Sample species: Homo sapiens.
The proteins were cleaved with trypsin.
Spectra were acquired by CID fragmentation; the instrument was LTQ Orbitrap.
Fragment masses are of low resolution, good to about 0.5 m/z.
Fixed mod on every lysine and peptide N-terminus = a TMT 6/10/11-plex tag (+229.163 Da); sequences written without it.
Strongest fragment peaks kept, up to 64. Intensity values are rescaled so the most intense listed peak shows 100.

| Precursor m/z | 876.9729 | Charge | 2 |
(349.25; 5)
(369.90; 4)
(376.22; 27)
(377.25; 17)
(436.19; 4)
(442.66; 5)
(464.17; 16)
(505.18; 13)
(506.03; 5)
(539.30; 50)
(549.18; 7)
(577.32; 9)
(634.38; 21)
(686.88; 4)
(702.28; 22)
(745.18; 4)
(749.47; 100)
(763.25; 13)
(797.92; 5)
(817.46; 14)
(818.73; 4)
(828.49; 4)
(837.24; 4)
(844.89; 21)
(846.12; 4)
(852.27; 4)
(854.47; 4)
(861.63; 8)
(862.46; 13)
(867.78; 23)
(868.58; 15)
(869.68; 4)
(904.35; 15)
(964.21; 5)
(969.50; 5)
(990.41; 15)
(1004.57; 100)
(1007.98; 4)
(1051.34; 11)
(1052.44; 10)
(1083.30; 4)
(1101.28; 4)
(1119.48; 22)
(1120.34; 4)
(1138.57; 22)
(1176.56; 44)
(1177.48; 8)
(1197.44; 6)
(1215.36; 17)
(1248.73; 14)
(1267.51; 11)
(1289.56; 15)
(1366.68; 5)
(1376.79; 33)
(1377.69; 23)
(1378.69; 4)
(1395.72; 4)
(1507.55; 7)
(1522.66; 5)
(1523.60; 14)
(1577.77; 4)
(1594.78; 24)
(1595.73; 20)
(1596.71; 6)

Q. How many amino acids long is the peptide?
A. Residues: 11.

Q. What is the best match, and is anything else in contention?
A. FSIGDLQEEEK (almost certain)

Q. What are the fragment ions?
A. y1 at 376.22, y2 at 505.18, y4 at 763.25, y6 at 1004.57, y8 at 1176.56, y9 at 1289.56, y10 at 1376.79, b2 at 464.17, b3 at 577.32, b5 at 749.47, b6 at 862.46, b7 at 990.41, b9 at 1248.73, a1 at 349.25, a2 at 436.19, a3 at 549.18, y3 or b4 at 634.38, y7 or b8 at 1119.48, precursor-H2O^2 at 867.78, y2 iso1 at 506.03, y8 iso1 at 1177.48

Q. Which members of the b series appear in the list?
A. b2, b3, b5, b6, b7 and b9.

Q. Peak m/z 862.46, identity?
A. The peak at m/z 862.46 is the ion b6, which here means the first 6 residues (FSIGDL), charge 1+.

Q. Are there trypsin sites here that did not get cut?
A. Zero missed sites.

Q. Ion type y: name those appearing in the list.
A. y1, y2, y4, y6, y8, y9 and y10.